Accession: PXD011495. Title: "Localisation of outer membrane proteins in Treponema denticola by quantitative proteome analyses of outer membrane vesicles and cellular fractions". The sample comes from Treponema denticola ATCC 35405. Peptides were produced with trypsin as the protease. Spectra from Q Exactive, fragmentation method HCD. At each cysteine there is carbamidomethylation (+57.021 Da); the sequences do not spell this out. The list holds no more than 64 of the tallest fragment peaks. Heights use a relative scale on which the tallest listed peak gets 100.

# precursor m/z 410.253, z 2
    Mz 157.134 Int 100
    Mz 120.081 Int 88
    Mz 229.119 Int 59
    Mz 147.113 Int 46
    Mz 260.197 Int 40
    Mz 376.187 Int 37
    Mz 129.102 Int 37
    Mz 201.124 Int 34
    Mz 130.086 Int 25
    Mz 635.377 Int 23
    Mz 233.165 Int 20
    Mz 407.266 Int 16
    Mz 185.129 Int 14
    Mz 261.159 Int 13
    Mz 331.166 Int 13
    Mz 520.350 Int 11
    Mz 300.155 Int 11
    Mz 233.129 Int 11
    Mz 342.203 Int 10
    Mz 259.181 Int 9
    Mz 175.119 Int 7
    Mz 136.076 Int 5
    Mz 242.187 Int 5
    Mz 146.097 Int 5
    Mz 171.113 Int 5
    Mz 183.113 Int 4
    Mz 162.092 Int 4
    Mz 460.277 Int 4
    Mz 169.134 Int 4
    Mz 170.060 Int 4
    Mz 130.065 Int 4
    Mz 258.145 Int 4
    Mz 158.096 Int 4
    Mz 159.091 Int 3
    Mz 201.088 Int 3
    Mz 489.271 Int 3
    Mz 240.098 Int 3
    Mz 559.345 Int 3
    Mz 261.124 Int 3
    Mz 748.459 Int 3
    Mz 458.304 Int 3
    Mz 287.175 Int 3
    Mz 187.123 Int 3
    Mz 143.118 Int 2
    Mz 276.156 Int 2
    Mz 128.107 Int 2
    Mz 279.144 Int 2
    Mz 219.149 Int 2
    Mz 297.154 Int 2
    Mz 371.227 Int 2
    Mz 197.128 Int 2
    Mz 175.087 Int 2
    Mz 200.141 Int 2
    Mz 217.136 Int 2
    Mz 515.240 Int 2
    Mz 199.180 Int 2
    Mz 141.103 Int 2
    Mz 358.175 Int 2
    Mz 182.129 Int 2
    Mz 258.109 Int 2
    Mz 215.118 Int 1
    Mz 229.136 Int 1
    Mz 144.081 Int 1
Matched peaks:
| m/z | ion |
|---|---|
| 147.113 | y1 |
| 260.197 | y2 |
| 407.266 | y3 |
| 520.350 | y4 |
| 635.377 | y5 |
| 748.459 | y6 |
| 185.129 | b2 |
| 300.155 | b3 |
| 129.102 | y1-H2O |
| 130.086 | y1-NH3 |
| 242.187 | y2-H2O |
| 157.134 | a2 |
| 201.124 | int. LD-CO |
| 229.119 | int. LD |
| 233.165 | int. LF-CO |
| 261.159 | int. LF |
| 342.203 | int. LDL |
| 376.187 | int. DLF |
| 489.271 | int. LDLF |
| 120.081 | Imm-F |
Suggested sequence: ALDLFIK
Match probability: 99%
Modifications: none
Calculated mass: 818.4902 Da
Organism: Treponema denticola
Order not fixed by the main ion series: none